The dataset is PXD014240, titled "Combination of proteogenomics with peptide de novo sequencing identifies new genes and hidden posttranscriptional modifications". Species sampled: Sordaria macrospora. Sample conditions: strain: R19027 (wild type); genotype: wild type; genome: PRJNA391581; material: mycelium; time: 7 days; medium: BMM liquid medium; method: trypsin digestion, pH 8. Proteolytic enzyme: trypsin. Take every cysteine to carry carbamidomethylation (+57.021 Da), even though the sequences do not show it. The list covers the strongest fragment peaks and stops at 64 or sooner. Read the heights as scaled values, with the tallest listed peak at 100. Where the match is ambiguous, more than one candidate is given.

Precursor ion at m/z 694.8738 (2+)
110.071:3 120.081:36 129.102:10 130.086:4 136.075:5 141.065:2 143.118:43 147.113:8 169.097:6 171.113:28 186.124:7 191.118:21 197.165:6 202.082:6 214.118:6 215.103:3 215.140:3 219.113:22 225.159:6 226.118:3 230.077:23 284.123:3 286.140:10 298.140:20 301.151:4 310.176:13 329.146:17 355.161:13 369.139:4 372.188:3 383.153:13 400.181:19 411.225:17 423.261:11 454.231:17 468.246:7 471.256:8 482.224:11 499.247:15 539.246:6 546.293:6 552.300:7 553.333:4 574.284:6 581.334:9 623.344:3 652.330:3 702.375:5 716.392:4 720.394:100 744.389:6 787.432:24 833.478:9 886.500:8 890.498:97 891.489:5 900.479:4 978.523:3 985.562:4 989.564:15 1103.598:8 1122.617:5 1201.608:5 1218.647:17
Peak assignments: y1 +K at 147.113, y2 +Y at 310.176, y3 +L at 423.261, y4 +E at 552.300, y5 +A at 623.344, y6 +P at 720.394, y7 +L at 833.478, y8 +G at 890.498, y9 +V at 989.564, y10 +N at 1103.598, y11 +D at 1218.647, b2 +AV at 171.113, b3 +D at 286.140, b4 +N at 400.181, b5 +V at 499.247, y1-H2O at 129.102, y1-NH3 at 130.086, y6-H2O at 702.375, y11-NH3 at 1201.608, b4-NH3 at 383.153, b5-NH3 at 482.224, b6-NH3 at 539.246, b7-NH3 at 652.330, a2 at 143.118, a4 at 372.188, a5 at 471.256, int PA at 169.097, int NV-CO at 186.124, int DN-CO at 202.082, int NV at 214.118, int VD at 215.103, int DN at 230.077, int PAE at 298.140, int VDN at 329.146, int LPAE at 411.225, int PAELY at 574.284, imm(Y) at 136.075
Possible peptides:
- AVDNVGLPAELYK - confident
Mods: none
Theoretical neutral mass: 1387.7347 Da
Precursor error: -1.2 ppm
Bonds covered: 11 of 12
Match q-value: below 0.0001
Measured neutral mass: 1387.733 Da
Order taken from the database: A1-V2